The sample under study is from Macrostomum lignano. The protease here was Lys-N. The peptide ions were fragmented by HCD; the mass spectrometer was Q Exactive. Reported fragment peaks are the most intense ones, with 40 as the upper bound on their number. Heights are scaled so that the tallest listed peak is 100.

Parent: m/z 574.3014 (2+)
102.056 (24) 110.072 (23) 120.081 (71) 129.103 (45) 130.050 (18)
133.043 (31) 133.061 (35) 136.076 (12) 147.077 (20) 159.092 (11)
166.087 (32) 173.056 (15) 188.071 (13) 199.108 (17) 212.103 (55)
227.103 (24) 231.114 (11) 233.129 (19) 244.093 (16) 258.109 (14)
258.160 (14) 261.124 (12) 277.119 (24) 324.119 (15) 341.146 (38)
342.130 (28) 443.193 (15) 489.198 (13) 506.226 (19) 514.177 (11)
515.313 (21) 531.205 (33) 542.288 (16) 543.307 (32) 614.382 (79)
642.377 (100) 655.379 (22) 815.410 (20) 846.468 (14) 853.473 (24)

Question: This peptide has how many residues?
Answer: It contains 9 residues.

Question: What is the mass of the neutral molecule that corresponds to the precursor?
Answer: Multiplying (m/z − 1.00728) by 2 gives a neutral mass of 1146.588 Da.

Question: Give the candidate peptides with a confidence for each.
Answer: IRC[+57.0215]IVPNEF (confidence 99%)

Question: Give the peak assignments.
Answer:
  102.06 immonium E
  120.08 immonium F
  133.04 immonium C(cam)
  166.09 y1
  277.12 y2-H2O
  341.15 PNE internal
  489.20 y4-NH3
  506.23 y4
  515.31 a4
  543.31 b4
  614.38 a5
  642.38 b5
  853.47 b7

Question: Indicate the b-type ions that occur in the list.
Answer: b4, b5 and b7.

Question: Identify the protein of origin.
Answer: Paramyosin (A0A1I8H0I2), residues 717 to 725; the same sequence is also encoded elsewhere (other genes: 15).